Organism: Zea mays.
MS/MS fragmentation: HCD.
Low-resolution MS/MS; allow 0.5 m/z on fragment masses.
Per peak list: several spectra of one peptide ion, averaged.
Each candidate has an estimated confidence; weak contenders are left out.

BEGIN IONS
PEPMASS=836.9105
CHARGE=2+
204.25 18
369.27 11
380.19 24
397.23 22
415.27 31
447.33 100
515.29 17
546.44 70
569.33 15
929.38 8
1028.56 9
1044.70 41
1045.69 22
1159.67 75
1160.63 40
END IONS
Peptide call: AGGNDVDGQDVVVGVSGK
Certainty: high, 90%
Theoretical neutral mass: 1671.8064 Da | Order not shown by the fragments: A1-D5, G8-D10, G14-S16, G17-K18
Annotation: y2 = 204.25, b5-H2O = 397.23, b5 = 415.27, y5 = 447.33, y6 = 546.44, b10 = 929.38, b11 = 1028.56, y11 = 1044.70, y11 isotope = 1045.69, y12 = 1159.67, y12 isotope = 1160.63